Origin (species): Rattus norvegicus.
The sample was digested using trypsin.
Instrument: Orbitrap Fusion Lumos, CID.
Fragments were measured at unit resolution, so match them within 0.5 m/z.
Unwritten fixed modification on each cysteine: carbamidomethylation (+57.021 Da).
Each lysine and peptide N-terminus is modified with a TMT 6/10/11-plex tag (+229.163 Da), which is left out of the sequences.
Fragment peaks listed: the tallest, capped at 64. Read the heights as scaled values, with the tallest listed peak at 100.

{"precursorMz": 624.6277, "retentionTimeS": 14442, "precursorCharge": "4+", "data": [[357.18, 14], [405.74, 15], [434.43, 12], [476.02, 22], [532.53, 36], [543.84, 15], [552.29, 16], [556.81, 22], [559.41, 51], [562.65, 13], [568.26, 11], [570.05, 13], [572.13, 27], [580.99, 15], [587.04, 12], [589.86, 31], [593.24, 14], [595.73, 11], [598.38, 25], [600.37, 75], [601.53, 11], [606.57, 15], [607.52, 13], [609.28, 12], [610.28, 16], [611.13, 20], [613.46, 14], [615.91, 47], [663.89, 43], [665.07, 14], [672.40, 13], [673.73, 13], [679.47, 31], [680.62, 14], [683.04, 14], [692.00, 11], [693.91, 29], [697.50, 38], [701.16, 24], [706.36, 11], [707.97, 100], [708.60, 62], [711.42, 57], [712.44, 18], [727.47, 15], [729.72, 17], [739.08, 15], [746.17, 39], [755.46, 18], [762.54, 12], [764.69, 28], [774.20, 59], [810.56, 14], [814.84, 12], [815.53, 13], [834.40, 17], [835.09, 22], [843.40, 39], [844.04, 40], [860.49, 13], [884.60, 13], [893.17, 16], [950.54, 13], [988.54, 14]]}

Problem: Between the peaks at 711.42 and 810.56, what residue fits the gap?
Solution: They sit 99.14 apart, and that matches valine (V) (residue mass 99.07).

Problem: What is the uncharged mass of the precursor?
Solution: 2494.482 Da = 4 × (m/z − 1.00728).

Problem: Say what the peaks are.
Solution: 609.28: y5, 679.47: y12 2+, 707.97: y13 2+ +G, 764.69: y14 2+ +L, 843.40: y16 2+ +GT, 893.17: y17 2+ +V, 598.38: b4, 711.42: b5 +L, 810.56: b6 +V, 712.44: b5 isotope

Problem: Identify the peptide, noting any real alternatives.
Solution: VVGLLVGTLGVAQHLEALAHLR
Probability correct: 98%

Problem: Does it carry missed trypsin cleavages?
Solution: No, none.

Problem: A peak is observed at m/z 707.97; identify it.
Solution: m/z 707.97 is due to y13 2+, that is, the last 13 residues (GVAQHLEALAHLR), charge 2+.

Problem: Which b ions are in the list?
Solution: b4, b5 and b6.

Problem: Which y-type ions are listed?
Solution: y5, y12, y13, y14, y16 and y17.